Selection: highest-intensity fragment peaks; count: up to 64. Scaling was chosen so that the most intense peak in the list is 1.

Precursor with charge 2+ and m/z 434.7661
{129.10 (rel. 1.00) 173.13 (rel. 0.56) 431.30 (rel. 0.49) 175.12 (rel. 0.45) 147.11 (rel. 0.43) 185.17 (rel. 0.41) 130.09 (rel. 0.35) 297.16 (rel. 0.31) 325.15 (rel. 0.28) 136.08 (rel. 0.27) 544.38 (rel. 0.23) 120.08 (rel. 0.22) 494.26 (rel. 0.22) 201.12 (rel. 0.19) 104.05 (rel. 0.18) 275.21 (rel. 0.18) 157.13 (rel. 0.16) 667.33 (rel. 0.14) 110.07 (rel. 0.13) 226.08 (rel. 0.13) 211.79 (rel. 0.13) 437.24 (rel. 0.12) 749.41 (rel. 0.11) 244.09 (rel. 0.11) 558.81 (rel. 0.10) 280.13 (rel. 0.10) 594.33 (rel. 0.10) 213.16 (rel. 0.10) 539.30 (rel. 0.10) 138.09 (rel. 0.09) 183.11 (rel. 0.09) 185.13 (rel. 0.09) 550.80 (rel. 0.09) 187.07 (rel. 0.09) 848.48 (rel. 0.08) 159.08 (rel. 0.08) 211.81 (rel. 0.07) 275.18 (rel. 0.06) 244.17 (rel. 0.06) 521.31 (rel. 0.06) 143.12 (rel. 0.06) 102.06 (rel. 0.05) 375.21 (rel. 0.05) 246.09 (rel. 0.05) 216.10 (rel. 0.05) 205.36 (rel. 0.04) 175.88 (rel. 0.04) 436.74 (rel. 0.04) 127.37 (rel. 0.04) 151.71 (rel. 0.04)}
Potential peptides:
#1 (pyro)-QNVLGVKK [confident, 99%]
Mods: cyclisation to pyroglutamate on the N-terminus
Calculated mass: 867.5178 Da
Source protein: Putative competence-damage inducible protein (cinA, P46323)
Position in protein: 316-323
Organism: Bacillus subtilis
Observed mass: 867.518 Da
Order not shown by the fragments: Q1-N2, G5-V6
Fragment matches: 129.10 is y1-H2O+; 431.30 is y4+; 147.11 is y1+; 130.09 is y1-NH3+; 297.16 is a3+; 325.15 is b3+; 544.38 is y5+; 275.21 is y2+; 226.08 is b2+; 594.33 is b6+

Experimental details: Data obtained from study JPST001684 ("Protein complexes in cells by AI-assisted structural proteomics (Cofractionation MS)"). In terms of species, the sample is from Bacillus subtilis subsp. subtilis str. 168. Experimental condition: strain: 168. Protein cleavage by trypsin. Instrument of acquisition: Q Exactive.